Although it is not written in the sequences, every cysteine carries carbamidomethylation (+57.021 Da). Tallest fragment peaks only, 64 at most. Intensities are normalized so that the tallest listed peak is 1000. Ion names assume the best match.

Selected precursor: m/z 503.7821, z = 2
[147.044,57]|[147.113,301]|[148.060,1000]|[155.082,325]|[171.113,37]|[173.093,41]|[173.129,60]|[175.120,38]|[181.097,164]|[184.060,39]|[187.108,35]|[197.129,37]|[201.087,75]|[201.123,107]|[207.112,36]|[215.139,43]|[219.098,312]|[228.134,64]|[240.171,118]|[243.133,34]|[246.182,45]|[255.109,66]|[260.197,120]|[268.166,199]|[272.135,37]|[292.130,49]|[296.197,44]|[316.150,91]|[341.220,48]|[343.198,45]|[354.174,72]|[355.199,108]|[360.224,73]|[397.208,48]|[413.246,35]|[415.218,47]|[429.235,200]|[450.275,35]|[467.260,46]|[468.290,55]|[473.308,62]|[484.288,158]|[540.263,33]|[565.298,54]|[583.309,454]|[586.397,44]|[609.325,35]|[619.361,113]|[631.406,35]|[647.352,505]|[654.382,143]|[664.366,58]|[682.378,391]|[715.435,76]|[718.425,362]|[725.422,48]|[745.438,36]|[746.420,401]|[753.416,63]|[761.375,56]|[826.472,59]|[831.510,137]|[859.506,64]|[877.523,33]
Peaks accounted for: {"y(1) +K": 147.113, "y(2) +V": 246.182, "y(3) +N": 360.224, "y(4) +L": 473.308, "y(5) +L": 586.397, "y(6) +E": 715.435, "b(2) +YQ": 292.130, "y(3)-NH3": 343.198, "y(7)-NH3": 826.472, "y(7)-H2O^2": 413.246}
Leading candidate: YQELLNVK (prob. 0.99)
Modifications: none
Chemical formula: C46H75N11O14
Calculated mass: 1005.5495 Da
Bonds covered: 6 of 7
Residues whose order the peaks leave open: Y1-Q2

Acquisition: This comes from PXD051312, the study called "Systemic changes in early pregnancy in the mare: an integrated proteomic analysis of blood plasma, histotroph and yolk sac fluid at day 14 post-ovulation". The origin of the sample is Equus caballus. Protein cleavage by trypsin. The experiment used HCD for fragmentation.